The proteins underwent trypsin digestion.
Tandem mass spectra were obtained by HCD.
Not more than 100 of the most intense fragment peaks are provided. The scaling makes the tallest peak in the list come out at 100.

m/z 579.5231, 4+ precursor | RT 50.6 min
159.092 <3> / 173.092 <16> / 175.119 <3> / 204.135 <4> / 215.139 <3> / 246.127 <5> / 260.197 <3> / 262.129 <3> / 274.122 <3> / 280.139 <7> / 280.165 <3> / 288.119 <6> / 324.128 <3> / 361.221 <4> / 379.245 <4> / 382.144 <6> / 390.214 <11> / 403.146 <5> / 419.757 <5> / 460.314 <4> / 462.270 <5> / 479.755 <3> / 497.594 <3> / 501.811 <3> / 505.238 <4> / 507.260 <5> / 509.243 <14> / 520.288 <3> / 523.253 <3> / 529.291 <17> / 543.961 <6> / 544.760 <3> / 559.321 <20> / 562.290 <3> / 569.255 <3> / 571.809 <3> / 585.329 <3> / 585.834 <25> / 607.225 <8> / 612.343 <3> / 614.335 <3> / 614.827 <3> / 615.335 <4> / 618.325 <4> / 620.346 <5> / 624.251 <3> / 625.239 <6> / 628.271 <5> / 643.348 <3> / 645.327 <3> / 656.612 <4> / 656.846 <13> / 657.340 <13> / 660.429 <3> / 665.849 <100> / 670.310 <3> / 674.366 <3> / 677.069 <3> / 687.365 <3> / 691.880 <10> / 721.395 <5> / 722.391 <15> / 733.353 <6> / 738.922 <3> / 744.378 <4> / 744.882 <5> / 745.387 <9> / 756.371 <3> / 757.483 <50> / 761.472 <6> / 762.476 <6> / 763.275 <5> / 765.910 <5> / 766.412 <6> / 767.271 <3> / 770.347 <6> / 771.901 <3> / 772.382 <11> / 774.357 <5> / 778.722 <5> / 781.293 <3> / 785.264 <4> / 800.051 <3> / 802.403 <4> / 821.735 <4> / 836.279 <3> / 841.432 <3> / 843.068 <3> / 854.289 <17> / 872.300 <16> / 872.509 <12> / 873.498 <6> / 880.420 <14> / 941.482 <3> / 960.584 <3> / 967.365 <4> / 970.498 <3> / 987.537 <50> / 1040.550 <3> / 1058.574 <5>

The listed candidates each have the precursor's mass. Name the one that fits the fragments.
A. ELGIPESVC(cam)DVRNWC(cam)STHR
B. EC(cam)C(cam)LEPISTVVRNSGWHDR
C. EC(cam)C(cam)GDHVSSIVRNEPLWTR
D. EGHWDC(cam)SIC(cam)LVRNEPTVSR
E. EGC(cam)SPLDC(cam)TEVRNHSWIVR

Final answer: D, EGHWDC(cam)SIC(cam)LVRNEPTVSR. The b and y ion matches total 1 for A, 2 for B, 2 for C, 16 for D and 2 for E.

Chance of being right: 0.99
Ion assignments:
| m/z | ion |
|---|---|
| 175.12 | y1 +R |
| 361.22 | y3 +VS |
| 462.27 | y4 +T |
| 559.32 | y5 +P |
| 280.17 | y5^2+ |
| 802.40 | y7 +NE |
| 479.76 | y8^2+ +R |
| 529.29 | y9^2+ +V |
| 585.83 | y10^2+ +L |
| 665.85 | y11^2+ +C(cam) |
| 722.39 | y12^2+ +I |
| 765.91 | y13^2+ +S |
| 324.13 | b3 +EGH |
| 625.24 | b5 +WD |
| 785.26 | b6 +C(cam) |
| 872.30 | b7 +S |
| 941.48 | y8-NH3 |
| 1040.55 | y9-NH3 |
| 520.29 | y9-H2O^2+ |
| 656.85 | y11-H2O^2+ |
| 657.34 | y11-NH3^2+ |
| 607.23 | b5-H2O |
| 767.27 | b6-H2O |
| 854.29 | b7-H2O |
| 967.37 | b8-H2O |
| 246.13 | IC(cam)-CO internal |
| 274.12 | IC(cam) internal |
| 159.09 | imm(W) |
| 766.41 | y13^2+ isotope |